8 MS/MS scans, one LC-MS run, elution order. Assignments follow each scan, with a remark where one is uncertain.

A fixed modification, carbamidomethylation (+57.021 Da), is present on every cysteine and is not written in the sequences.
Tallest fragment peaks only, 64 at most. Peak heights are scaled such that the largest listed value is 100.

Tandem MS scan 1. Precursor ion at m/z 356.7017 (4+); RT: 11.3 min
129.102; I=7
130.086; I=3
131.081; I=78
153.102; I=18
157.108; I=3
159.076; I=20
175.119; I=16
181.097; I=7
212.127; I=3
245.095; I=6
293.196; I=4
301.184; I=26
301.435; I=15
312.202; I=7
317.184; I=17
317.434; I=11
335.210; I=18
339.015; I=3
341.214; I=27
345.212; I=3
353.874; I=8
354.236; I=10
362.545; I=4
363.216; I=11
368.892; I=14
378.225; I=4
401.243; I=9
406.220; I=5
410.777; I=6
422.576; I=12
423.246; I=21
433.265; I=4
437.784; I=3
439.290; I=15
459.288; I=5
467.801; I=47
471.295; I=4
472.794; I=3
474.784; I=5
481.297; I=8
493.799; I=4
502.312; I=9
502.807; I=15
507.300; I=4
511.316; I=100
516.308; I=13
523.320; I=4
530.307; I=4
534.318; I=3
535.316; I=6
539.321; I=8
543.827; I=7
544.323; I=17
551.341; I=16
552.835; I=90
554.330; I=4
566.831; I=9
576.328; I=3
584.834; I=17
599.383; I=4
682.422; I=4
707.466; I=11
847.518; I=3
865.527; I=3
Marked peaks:
m/z 175.119: y1 +R
m/z 707.466: y5
m/z 354.236: y5²⁺
m/z 410.777: y6²⁺ +I
m/z 439.290: y7²⁺ +G
m/z 293.196: y7³⁺
m/z 467.801: y8²⁺ +G
m/z 312.202: y8³⁺
m/z 511.316: y9²⁺ +S
m/z 341.214: y9³⁺
m/z 584.834: y10²⁺ +M(ox)
m/z 422.576: y11³⁺ +P
m/z 317.184: y11⁴⁺
m/z 159.076: b2 +SA
m/z 157.108: y1-H2O
m/z 459.288: y8-NH3²⁺
m/z 502.312: y9-H2O²⁺
m/z 502.807: y9-NH3²⁺
m/z 552.835: y10-CH4SO²⁺
m/z 131.081: a2
m/z 245.095: internal-PM(ox)
m/z 363.216: internal-KPH
m/z 317.434: y11⁴⁺ isotope
Sequence: SAPM(ox)SGGIK(me3)KPHR, probability 40%; alternatively SAPM(ox)SGGIKK(me3)PHR, probability 40%
Precursor neutral mass: 1422.778 Da

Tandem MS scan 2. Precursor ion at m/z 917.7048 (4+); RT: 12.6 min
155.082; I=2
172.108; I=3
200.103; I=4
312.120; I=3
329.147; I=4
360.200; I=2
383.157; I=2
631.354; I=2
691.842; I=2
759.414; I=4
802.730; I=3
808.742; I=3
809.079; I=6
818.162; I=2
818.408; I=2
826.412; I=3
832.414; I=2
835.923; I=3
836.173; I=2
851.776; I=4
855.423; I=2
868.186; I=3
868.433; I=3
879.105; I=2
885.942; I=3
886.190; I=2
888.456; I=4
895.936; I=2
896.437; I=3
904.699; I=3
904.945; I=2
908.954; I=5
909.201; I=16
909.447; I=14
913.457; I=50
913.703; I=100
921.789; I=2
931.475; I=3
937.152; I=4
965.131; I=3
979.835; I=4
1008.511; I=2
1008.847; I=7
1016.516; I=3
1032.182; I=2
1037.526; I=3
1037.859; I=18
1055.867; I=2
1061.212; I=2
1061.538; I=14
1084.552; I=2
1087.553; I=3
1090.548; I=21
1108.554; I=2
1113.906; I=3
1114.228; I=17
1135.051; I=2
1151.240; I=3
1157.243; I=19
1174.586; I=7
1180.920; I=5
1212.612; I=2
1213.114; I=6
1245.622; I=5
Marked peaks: no assignments
Sequence: no confident match
Precursor neutral mass: 3666.790 Da

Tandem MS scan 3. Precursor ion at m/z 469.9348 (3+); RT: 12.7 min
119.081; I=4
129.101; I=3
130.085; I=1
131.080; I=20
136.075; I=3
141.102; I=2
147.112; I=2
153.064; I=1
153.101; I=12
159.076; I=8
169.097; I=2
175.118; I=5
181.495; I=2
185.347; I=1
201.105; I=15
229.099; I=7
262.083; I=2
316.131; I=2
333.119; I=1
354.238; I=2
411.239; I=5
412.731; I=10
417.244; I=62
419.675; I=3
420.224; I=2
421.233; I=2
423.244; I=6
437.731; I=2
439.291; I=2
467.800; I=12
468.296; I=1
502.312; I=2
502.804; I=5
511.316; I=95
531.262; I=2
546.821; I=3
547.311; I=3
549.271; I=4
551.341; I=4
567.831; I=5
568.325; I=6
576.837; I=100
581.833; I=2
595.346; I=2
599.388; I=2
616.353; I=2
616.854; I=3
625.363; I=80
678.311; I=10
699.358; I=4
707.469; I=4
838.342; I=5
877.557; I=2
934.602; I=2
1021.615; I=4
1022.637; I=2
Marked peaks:
m/z 175.118: y1 +R
m/z 707.469: y5
m/z 354.238: y5²⁺
m/z 877.557: y7 +GI
m/z 439.291: y7²⁺
m/z 934.602: y8 +G
m/z 467.800: y8²⁺
m/z 1021.615: y9 +S
m/z 511.316: y9²⁺
m/z 576.837: y10²⁺ +M
m/z 625.363: y11²⁺ +P
m/z 417.244: y11³⁺
m/z 159.076: b2 +SA
m/z 502.312: y9-H2O²⁺
m/z 502.804: y9-NH3²⁺
m/z 567.831: y10-H2O²⁺
m/z 568.325: y10-NH3²⁺
m/z 616.353: y11-H2O²⁺
m/z 616.854: y11-NH3²⁺
m/z 131.080: a2
m/z 141.102: internal-AP-CO
m/z 169.097: internal-AP
m/z 201.105: internal-PM-CO
m/z 229.099: internal-PM
m/z 316.131: internal-PMS
Sequence: SAPMSGGIK(me3)KPHR, probability 45%; alternatively SAPMSGGIKK(me3)PHR, probability 45%
Precursor neutral mass: 1406.783 Da

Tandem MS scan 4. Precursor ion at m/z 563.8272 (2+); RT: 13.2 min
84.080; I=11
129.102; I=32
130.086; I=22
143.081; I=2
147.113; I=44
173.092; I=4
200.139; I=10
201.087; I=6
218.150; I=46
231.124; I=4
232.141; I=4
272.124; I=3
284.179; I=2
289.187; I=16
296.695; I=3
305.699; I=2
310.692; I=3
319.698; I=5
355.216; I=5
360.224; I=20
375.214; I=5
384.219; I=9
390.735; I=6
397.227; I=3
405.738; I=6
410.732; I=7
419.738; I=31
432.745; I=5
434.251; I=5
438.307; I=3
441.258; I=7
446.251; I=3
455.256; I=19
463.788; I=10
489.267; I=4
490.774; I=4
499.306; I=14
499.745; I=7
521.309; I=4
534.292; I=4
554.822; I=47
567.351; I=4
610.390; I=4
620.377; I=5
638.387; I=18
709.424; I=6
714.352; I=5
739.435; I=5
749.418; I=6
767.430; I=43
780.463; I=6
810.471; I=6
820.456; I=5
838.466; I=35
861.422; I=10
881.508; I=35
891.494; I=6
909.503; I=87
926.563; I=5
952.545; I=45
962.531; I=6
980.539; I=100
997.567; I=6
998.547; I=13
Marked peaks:
m/z 147.113: y1 +K
m/z 218.150: y2 +A
m/z 289.187: y3 +A
m/z 360.224: y4 +A
m/z 489.267: y5 +E
m/z 926.563: y9
m/z 463.788: y9²⁺
m/z 499.306: y10²⁺ +A
m/z 201.087: b2 +EA
m/z 638.387: b6
m/z 319.698: b6²⁺
m/z 767.430: b7 +E
m/z 384.219: b7²⁺
m/z 838.466: b8 +A
m/z 419.738: b8²⁺
m/z 909.503: b9 +A
m/z 455.256: b9²⁺
m/z 980.539: b10 +A
m/z 490.774: b10²⁺
m/z 129.102: y1-H2O
m/z 130.086: y1-NH3
m/z 200.139: y2-H2O
m/z 521.309: b5-H2O
m/z 620.377: b6-H2O
m/z 310.692: b6-H2O²⁺
m/z 749.418: b7-H2O
m/z 375.214: b7-H2O²⁺
m/z 820.456: b8-H2O
m/z 410.732: b8-H2O²⁺
m/z 891.494: b9-H2O
m/z 446.251: b9-H2O²⁺
m/z 962.531: b10-H2O
m/z 173.092: a2
m/z 610.390: a6
m/z 739.435: a7
m/z 810.471: a8
m/z 881.508: a9
m/z 952.545: a10
m/z 554.822: p-H2O²⁺
m/z 143.081: internal-AA
m/z 272.124: internal-EAA
m/z 438.307: internal-PK(me3)AV
m/z 567.351: internal-PK(me3)AVE
m/z 84.080: Imm-K-NH3
Sequence: EAPK(me3)AVEAAAK, probability 85%
Precursor neutral mass: 1125.640 Da

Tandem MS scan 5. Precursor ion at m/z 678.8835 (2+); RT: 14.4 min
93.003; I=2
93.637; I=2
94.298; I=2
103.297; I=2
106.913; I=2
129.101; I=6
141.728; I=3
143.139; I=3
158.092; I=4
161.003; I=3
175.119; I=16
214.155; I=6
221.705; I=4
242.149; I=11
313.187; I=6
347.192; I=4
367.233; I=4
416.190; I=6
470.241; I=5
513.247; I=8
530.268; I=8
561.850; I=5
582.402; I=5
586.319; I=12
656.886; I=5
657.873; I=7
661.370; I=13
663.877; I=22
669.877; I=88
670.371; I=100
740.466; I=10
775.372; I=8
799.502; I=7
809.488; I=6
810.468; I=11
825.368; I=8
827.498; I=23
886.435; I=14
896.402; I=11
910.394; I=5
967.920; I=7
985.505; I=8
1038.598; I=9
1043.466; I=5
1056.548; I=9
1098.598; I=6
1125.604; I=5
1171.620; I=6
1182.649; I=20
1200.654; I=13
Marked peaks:
m/z 175.119: y1 +R
m/z 530.268: y5
m/z 775.372: y8 +SAS
m/z 242.149: b2 +QL
m/z 313.187: b3 +A
m/z 582.402: b5 +VK(me3)
m/z 740.466: b7 +SA
m/z 827.498: b8 +S
m/z 1038.598: b10 +PN
m/z 1182.649: b12 +SG
m/z 158.092: y1-NH3
m/z 416.190: y4-NH3
m/z 513.247: y5-NH3
m/z 1098.598: y11-NH3
m/z 809.488: b8-H2O
m/z 810.468: b8-NH3
m/z 214.155: a2
m/z 799.502: a8
m/z 669.877: p-H2O²⁺
m/z 670.371: p-NH3²⁺
Sequence: QLAVK(me3)SASPNSGR, probability 75%
Precursor neutral mass: 1355.752 Da

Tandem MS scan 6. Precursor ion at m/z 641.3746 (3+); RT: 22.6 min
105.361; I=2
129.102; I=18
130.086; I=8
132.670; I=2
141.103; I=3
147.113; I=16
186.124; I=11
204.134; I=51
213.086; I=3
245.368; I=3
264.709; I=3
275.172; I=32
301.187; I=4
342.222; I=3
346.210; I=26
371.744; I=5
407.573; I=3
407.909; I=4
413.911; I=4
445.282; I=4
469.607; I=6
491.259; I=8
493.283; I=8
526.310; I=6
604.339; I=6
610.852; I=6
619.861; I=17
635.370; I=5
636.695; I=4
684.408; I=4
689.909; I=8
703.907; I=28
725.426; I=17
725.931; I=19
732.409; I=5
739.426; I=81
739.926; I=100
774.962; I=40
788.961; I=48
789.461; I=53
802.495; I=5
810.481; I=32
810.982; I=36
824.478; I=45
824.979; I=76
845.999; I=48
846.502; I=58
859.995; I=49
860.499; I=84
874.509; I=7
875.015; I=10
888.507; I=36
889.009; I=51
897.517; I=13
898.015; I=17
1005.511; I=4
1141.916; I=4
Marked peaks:
m/z 147.113: y1 +K
m/z 204.134: y2 +G
m/z 275.172: y3 +A
m/z 346.210: y4 +A
m/z 445.282: y5 +V
m/z 684.408: y8 +PAA
m/z 619.861: b12²⁺
m/z 703.907: b14²⁺ +PA
m/z 739.426: b15²⁺ +A
m/z 788.961: b16²⁺ +V
m/z 824.478: b17²⁺ +A
m/z 859.995: b18²⁺ +A
m/z 888.507: b19²⁺ +G
m/z 129.102: y1-H2O
m/z 130.086: y1-NH3
m/z 186.124: y2-H2O
m/z 732.409: y16-NH3²⁺
m/z 610.852: b12-H2O²⁺
m/z 635.370: p-H2O³⁺
m/z 739.926: b15²⁺ isotope
m/z 789.461: b16²⁺ isotope
m/z 824.979: b17²⁺ isotope
m/z 860.499: b18²⁺ isotope
m/z 889.009: b19²⁺ isotope
Sequence: SSPK(me3)AKSPVNLSPAAVAAGK, probability 20%; alternatively SSPKAK(me3)SPVNLSPAAVAAGK, probability 15%
Precursor neutral mass: 1921.102 Da

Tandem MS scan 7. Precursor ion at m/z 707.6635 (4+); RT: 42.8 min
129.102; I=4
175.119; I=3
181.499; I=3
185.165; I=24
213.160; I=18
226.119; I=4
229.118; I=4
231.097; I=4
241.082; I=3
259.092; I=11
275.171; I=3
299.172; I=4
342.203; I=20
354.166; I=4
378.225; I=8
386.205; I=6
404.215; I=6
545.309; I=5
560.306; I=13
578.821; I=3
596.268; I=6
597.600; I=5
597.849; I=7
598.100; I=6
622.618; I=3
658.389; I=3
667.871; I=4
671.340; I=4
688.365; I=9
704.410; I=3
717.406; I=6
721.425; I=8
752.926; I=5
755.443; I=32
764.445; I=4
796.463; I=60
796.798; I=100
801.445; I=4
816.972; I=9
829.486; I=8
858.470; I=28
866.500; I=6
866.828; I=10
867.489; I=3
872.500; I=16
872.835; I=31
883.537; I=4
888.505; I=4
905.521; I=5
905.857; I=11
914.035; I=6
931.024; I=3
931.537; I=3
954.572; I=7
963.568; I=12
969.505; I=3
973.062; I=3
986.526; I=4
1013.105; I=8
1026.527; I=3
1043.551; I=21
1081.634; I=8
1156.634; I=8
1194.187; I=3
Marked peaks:
m/z 175.119: y1 +R
m/z 545.309: y4 +IQE
m/z 658.389: y5 +I
m/z 755.443: y6 +P
m/z 378.225: y6²⁺
m/z 883.537: y7 +K
m/z 954.572: y8 +A
m/z 914.035: y15²⁺
m/z 963.568: y16²⁺ +V
m/z 1013.105: y17²⁺ +V
m/z 1081.634: y18²⁺ +H
m/z 721.425: y18³⁺
m/z 1194.187: y20²⁺ +PQ
m/z 796.463: y20³⁺
m/z 829.486: y21³⁺ +V
m/z 872.500: y22³⁺ +E
m/z 905.521: y23³⁺ +V
m/z 213.160: b2 +IV
m/z 342.203: b3 +E
m/z 973.062: b17²⁺
m/z 185.165: a2
m/z 226.119: internal-PQ
m/z 229.118: internal-VE
m/z 796.798: y20³⁺ isotope
m/z 872.835: y22³⁺ isotope
m/z 905.857: y23³⁺ isotope
Sequence: IVEVPQHVVHEK(me3)VTHVAKPIIQER, probability 80%
Precursor neutral mass: 2826.625 Da

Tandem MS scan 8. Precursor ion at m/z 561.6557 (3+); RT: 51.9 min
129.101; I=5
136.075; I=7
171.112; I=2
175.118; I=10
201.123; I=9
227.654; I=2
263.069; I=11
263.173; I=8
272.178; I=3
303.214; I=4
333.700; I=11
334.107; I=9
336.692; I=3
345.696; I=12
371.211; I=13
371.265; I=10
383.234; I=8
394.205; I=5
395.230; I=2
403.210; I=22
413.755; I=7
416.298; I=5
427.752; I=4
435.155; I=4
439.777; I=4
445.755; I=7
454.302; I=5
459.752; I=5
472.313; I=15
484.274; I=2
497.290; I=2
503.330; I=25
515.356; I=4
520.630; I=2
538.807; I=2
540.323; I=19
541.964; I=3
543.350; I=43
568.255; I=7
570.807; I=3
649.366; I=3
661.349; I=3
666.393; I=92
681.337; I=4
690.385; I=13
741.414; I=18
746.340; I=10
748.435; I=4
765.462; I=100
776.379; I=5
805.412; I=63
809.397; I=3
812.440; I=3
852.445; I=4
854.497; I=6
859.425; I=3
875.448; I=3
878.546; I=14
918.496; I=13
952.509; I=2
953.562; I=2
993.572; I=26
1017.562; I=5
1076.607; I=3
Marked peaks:
m/z 175.118: y1 +R
m/z 303.214: y2 +K
m/z 416.298: y3 +L
m/z 503.330: y4 +S
m/z 666.393: y5 +Y
m/z 333.700: y5²⁺
m/z 765.462: y6 +V
m/z 383.234: y6²⁺
m/z 878.546: y7 +I
m/z 439.777: y7²⁺
m/z 993.572: y8 +D
m/z 497.290: y8²⁺
m/z 570.807: y9²⁺ +M(ox)
m/z 371.265: b3 +K(me3)TV
m/z 472.313: b4 +T
m/z 543.350: b5 +A
m/z 272.178: b5²⁺
m/z 690.385: b6 +M(ox)
m/z 345.696: b6²⁺
m/z 805.412: b7 +D
m/z 403.210: b7²⁺
m/z 918.496: b8 +I
m/z 459.752: b8²⁺
m/z 1017.562: b9 +V
m/z 649.366: y5-NH3
m/z 748.435: y6-NH3
m/z 1076.607: y9-CH4SO
m/z 538.807: y9-CH4SO²⁺
m/z 454.302: b4-H2O
m/z 227.654: b4-H2O²⁺
m/z 263.173: b5-H2O²⁺
m/z 336.692: b6-H2O²⁺
m/z 741.414: b7-CH4SO
m/z 394.205: b7-H2O²⁺
m/z 854.497: b8-CH4SO
m/z 953.562: b9-CH4SO
m/z 515.356: a5
m/z 540.323: p-CH4SO³⁺
m/z 201.123: internal-TV
m/z 263.069: internal-M(ox)D
m/z 334.107: internal-AM(ox)D
m/z 435.155: internal-TAM(ox)D
m/z 136.075: Imm-Y
Sequence: K(me3)TVTAM(ox)DIVYSLKR, probability 65%
Precursor neutral mass: 1681.945 Da

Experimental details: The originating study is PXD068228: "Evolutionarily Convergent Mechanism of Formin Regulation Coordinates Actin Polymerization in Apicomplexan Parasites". Species: Toxoplasma gondii ME49. Experimental condition: strain: ME49; extract: in-gel tryptic digest. Digestion of the proteins employed trypsin. Mass spectrometer: Orbitrap Eclipse.